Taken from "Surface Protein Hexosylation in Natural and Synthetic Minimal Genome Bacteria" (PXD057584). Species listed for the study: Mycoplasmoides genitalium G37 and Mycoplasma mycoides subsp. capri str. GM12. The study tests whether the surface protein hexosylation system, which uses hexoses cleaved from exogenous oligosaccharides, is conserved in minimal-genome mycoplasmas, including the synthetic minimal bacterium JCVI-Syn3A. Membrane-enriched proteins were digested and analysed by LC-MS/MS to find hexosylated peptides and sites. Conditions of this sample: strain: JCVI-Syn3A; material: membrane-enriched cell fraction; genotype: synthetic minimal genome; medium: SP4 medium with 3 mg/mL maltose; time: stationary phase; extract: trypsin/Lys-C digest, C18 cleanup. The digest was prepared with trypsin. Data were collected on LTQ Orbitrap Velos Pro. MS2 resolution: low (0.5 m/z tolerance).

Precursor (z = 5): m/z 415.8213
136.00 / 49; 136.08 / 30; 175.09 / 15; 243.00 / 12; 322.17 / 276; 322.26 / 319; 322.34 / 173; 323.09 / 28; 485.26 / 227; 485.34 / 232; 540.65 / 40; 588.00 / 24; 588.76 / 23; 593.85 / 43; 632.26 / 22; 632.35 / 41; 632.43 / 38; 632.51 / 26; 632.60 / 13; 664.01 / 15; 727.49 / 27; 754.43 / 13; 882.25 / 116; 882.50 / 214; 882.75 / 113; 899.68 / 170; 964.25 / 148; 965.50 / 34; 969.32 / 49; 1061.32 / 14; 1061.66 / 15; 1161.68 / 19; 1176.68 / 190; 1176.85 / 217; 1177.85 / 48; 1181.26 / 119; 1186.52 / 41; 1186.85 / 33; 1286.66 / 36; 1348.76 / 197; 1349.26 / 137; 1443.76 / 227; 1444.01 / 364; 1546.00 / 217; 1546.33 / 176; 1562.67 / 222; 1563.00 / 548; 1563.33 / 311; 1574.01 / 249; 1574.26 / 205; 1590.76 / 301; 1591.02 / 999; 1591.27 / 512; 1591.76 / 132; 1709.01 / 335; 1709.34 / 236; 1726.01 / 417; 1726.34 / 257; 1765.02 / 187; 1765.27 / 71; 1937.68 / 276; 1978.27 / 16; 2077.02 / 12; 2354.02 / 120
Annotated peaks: 136.00 [imm Y], 175.09 [y(1)], 322.26 [y(2)], 485.34 [y(3)], 632.35 [y(4)], 882.50 [b(7)-17], 899.68 [b(7)], 1176.85 [y(8)], 1177.85 [y(8) M+1], 1444.01 [b(11)], 1591.02 [b(12)]
Rank 1: HKPFFNKYRPQFYFR 90%
Formula: C103H139N27O20; Theoretical neutral mass: 2074.0690 Da; Cleavages seen: 5 of 14; Measured neutral mass: 2074.070 Da; Order taken from the database: H1-K7, Y8-Q11